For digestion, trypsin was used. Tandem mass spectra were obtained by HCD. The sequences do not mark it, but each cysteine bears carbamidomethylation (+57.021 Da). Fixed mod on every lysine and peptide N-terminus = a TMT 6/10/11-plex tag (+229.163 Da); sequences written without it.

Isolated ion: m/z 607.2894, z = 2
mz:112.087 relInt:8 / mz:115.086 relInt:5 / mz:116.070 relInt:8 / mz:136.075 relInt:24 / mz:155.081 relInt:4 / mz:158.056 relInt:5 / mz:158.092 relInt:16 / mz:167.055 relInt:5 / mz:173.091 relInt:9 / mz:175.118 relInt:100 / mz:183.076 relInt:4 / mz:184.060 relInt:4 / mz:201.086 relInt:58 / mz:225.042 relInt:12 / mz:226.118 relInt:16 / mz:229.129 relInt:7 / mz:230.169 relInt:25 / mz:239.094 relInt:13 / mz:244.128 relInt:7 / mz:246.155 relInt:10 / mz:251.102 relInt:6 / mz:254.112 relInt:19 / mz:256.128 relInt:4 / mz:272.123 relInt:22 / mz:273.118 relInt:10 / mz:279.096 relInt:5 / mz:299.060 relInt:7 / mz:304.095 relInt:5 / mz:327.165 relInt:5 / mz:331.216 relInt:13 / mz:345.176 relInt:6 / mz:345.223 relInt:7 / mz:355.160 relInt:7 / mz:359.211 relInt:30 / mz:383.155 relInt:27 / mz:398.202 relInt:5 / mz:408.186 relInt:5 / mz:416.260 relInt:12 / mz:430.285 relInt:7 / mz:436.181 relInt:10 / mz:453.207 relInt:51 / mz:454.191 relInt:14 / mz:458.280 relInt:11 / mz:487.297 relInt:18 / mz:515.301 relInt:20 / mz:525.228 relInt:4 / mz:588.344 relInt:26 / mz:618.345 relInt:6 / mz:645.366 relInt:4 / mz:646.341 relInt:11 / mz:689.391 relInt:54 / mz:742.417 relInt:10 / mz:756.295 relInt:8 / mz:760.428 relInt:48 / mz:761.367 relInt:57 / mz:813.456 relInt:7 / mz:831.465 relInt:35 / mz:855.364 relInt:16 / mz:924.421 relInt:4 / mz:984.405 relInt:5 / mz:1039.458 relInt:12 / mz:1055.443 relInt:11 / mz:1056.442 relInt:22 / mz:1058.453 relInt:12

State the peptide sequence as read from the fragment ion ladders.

The precursor, m/z 607.2894 with charge state 2+, has neutral mass 1212.564 Da.

In the y series, reading runs from the C-terminus and begins at water plus a proton (19.018):
y1 175.118: +156.100 = R
y3 453.207: +278.089 = a gap (could be D + Y, or F + M, or M + M(+15.99), in either order)
y ion 756.295: +303.088 = an unresolved gap
y ion 855.364: +99.069 = V
The gap from the last y ion to the whole peptide (MH+) is 358.21, which corresponds to E with the terminal +229.16

We read the b series from the N-terminus, starting from a proton (1.007):
b1 359.211: +358.204 = E with the terminal +229.16
b2 458.280: +99.069 = V
b3 515.301: +57.021 = G
b4 646.341: +131.040 = M
b5 761.367: +115.026 = D
b6 924.421: +163.054 = Y
b7 1039.458: +115.037 = D
MH+ less water exceeds the last b ion by 156.10, corresponding to R

The peptide EVGMDYDR is the match, with a theoretical mass of 1212.565 Da.

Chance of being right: 0.99
Interpreted peaks: y1+ 175.118, b5+ 761.367, y3+ 453.207, b1+ 359.211, whole tag 230.169, imm Y 136.075, b3+ 515.301, y7+ 855.364, y1-NH3+ 158.092, a1+ 331.216, b7+ 1039.458, b2+ 458.280, b4+ 646.341, y2-NH3+ 273.118, y3-NH3+ 436.181, y6+ 756.295, imm R-NH3 112.087, a2+ 430.285, a4+ 618.345, int. GMD 304.095, b6+ 924.421